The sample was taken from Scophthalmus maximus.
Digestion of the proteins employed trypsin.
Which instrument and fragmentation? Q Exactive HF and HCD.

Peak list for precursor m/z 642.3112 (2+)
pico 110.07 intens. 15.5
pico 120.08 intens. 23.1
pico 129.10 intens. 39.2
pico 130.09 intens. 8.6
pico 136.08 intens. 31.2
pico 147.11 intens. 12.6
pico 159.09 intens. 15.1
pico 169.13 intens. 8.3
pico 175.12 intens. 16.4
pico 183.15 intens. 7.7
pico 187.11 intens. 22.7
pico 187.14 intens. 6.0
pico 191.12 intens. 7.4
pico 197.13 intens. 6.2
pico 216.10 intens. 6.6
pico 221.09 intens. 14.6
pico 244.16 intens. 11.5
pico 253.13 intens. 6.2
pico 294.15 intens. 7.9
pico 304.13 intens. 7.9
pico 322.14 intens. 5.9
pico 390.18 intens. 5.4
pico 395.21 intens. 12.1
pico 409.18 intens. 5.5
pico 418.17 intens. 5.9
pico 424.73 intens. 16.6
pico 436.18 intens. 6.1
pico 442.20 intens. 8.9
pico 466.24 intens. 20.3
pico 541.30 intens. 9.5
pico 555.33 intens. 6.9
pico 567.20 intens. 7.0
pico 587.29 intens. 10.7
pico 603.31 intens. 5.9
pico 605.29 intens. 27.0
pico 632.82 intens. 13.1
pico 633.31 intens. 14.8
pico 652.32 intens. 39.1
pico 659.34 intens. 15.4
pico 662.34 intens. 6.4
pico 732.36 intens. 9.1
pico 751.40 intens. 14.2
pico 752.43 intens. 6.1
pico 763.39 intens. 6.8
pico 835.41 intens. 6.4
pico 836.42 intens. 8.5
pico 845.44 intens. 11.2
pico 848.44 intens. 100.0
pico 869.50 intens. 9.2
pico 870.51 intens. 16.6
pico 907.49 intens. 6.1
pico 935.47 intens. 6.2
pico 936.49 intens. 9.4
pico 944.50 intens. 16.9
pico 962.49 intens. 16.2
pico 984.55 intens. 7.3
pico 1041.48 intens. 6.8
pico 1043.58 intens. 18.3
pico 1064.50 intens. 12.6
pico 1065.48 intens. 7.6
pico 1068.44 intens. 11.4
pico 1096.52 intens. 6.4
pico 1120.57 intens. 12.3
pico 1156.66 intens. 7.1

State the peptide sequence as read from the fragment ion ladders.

Precursor: m/z 642.3112; charge: 2+; neutral mass: 1282.608 Da.

y series (read from the C-terminus; start 19.018, water plus a proton):
y1 175.12: +156.10 = R
y3 395.21: +220.09 = a gap that could be G + Y
y4 466.24: +71.03 = A
y5 652.32: +186.08 = W
y6 751.40: +99.08 = V
y7 848.44: +97.04 = P
y8 962.49: +114.05 = N
y10 1120.57: +158.08 = a gap that could be A + S, or G + T
Difference between MH+ and the last y ion: 163.05 = Y

Take a proton (1.007) as the start and read the b series from the N-terminus:
b2 221.09: +220.08 = a gap that could be G + Y
b3 322.14: +101.05 = T
b4 436.18: +114.04 = N

Between the cleavages of b 221.09 and y 1120.57, by the precursor mass: 57.04 = G

These singly charged ions give only part of the sequence: YGTNPVWA{220.09}R.

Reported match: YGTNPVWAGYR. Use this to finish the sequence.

The gap of 220.09 is GY, calculated 220.085.
Calculated mass 1282.609 Da; observed 1282.608 Da.

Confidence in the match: almost certain
Explained peaks:
| m/z | ion |
|---|---|
| 136.08 | imm(Y) |
| 159.09 | imm(W) |
| 169.13 | internal PV-CO |
| 175.12 | y1 |
| 197.13 | internal PV |
| 216.10 | internal TN |
| 221.09 | b2 |
| 294.15 | a3 |
| 304.13 | b3-H2O |
| 322.14 | b3 |
| 395.21 | y3 |
| 418.17 | b4-H2O |
| 424.73 | y7 2+ |
| 436.18 | b4 |
| 466.24 | y4 |
| 633.31 | prec-H2O 2+ |
| 652.32 | y5 |
| 751.40 | y6 |
| 848.44 | y7 |
| 962.49 | y8 |
| 1120.57 | y10 |
Likely co-fragmented peptide: KLVVLEGELER (2+), giving y5 603.31, y6 732.36, y7 845.44, y9 1043.58, y10 1156.66